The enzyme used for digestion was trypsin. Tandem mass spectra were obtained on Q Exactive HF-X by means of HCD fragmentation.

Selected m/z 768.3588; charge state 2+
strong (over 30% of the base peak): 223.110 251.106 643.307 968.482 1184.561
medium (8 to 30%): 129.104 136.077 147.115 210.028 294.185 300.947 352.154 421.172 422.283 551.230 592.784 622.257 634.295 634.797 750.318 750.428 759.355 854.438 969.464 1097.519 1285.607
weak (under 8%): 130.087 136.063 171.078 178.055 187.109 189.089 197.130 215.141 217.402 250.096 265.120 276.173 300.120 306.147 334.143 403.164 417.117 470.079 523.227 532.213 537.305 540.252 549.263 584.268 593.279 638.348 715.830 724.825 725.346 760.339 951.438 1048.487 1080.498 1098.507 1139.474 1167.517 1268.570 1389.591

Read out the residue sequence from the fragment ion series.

Precursor m/z = 768.3588, charge = 2+, neutral mass = 1534.703 Da.

The y ladder begins at 19.018 (water plus a proton) and is read from the C-terminus:
y1 147.115: +128.097 = K
y2 294.185: +147.070 = F
y3 422.283: +128.098 = K
y4 537.305: +115.022 = D
y5 638.348: +101.043 = T
y7 854.438: +216.090 = a gap (could be C + L/I, or D + T, or E + S, in either order)
y8 968.482: +114.044 = N
y9 1097.519: +129.037 = E
y10 1184.561: +87.042 = S
y11 1285.607: +101.046 = T
What remains between the final y ion and the whole peptide (MH+)? 250.10 = a gap (could be S + Y, in either order)

b series (read from the N-terminus; start 1.007, a proton):
b2 251.106: +250.099 = a gap (could be S + Y, in either order)
b3 352.154: +101.048 = T
b 1389.591: +1037.437 = a gap, left open
Final b -> MH+ less water: 128.11 = K

What the steps support is [250.099]TSEN[216.090]TDKFK; they leave the rest open.

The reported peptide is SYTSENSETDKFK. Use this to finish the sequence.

SY accounts for the 250.099 gap (calc. 250.095).
SE accounts for the 216.090 gap (calc. 216.075).
Whole peptide: calculated 1534.679 Da, measured 1534.703.

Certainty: almost certain
Fragment assignments:
129.104  y1-H2O
130.087  y1-NH3
136.077  immonium Y
147.115  y1
171.078  int TS-H2O
189.089  int TS
223.110  a2
251.106  b2
265.120  int YT
276.173  y2-H2O
294.185  y2
334.143  b3-H2O
352.154  b3
421.172  b4-H2O
422.283  y3
537.305  y4
540.252  y9-H2O^2
549.263  y9^2
584.268  y10-NH3^2
592.784  y10^2
634.295  y11-H2O^2
634.797  y11-NH3^2
638.348  y5
643.307  y11^2
715.830  y12-H2O^2
724.825  y12^2
759.355  precursor-H2O^2
854.438  y7
951.438  y8-NH3
968.482  y8
1080.498  y9-NH3
1097.519  y9
1167.517  y10-NH3
1184.561  y10
1268.570  y11-NH3
1285.607  y11
1389.591  b12